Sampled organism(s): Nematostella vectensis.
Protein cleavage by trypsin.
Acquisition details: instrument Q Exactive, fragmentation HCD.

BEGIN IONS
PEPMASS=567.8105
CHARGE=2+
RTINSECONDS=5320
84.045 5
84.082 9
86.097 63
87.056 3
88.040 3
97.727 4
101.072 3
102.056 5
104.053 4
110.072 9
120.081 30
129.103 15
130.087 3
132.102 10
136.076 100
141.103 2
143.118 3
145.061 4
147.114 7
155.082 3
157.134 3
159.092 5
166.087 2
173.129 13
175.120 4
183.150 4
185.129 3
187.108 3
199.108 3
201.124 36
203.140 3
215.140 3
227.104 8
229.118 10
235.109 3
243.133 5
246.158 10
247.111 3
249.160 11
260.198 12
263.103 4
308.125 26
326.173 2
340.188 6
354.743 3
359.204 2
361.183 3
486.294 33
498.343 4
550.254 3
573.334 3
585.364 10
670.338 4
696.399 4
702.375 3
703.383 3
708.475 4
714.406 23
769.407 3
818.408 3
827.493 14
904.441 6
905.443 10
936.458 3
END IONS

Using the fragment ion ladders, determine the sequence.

The precursor ion (m/z 567.8105, charge 2+) has a neutral mass of 1133.606 Da.

With water plus a proton (19.018) as the starting point, the y ladder from the C-terminus reads:
y1 147.114: +128.096 = K
y2 260.198: +113.084 = L/I
y4 486.294: +226.096 = perhaps E + P (order unknown)
y5 585.364: +99.070 = V
y6 714.406: +129.042 = E
y7 827.493: +113.087 = L/I
Interval from the last y ion to the full peptide (MH+): 307.12 = a stretch of undetermined residues

b ions: N-terminus first, starting mass one proton (1.007):
b2 145.061: +144.054 = perhaps G + S (order unknown)
b3 308.125: +163.064 = Y
b5 550.254: +242.129 = perhaps E + L/I, or K + N (order unknown)

Result: <gap 144.054>YLEV<gap 226.096>LK, incomplete where a mass is shown. Leu and Ile weigh the same, so both are written L.

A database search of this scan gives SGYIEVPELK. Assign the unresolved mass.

144.054 Da is SG, whose residues add up to 144.053.
226.096 Da is PE, whose residues add up to 226.095.
Calculated mass 1133.597 Da; observed 1133.606 Da.

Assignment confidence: near certain, 99%
Marked peaks:
136.08 Y immonium
86.10 L/I immonium
201.12 int. EV-28
486.29 y4
308.13 b3
714.41 y6
129.10 y1-18
827.49 y7
260.20 y2
585.36 y5
229.12 int. EV
84.08 K-17 immonium
227.10 int. PE
147.11 y1
340.19 int. PEL
243.13 int. IE
84.05 E-18 immonium
102.06 E immonium
696.40 y6-18
145.06 b2
130.09 y1-17
550.25 b5
215.14 int. IE-28
199.11 int. PE-28
326.17 int. EVP